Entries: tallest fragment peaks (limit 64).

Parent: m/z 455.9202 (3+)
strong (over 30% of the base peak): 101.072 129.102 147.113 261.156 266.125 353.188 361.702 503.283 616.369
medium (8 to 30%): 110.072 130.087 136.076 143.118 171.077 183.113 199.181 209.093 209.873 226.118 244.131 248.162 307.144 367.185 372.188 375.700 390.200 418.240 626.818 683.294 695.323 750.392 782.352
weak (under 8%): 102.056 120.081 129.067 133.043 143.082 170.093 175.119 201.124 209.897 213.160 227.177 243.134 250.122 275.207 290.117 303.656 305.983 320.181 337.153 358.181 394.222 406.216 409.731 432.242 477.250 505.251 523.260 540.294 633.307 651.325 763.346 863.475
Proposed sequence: [Carbamidomethyl]-AHKEQVIIENK
Chance of being right: 0.45
Other possibilities: AH[Carbamidomethyl]KEQVIIENK [0.40]; something else [0.15]
Too few site-determining ions to place the modification firmly.
Peak labels for the leading candidate:
147.113,y1
261.156,y2
390.200,y3
503.283,y4
616.369,y5
129.067,b1
266.125,b2
394.222,b3
523.260,b4
651.325,b5
750.392,b6
375.700,b6++
863.475,b7
432.242,b7++
129.102,y1-H2O
130.087,y1-NH3
244.131,y2-NH3
372.188,y3-H2O
505.251,b4-H2O
633.307,b5-H2O
367.185,b6-NH3++
101.072,a1
199.181,int. II-CO
213.160,int. VI
227.177,int. II
243.134,int. IE
102.056,E immonium
110.072,H immonium

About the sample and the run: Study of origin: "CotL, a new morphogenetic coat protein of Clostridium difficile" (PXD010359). This one is from Clostridioides difficile 630. Recorded for this sample: strain: 630; material: spores; extract: total spore proteins, urea 8 M. The protease used was trypsin. Spectra were acquired by HCD fragmentation; the instrument was Q Exactive HF.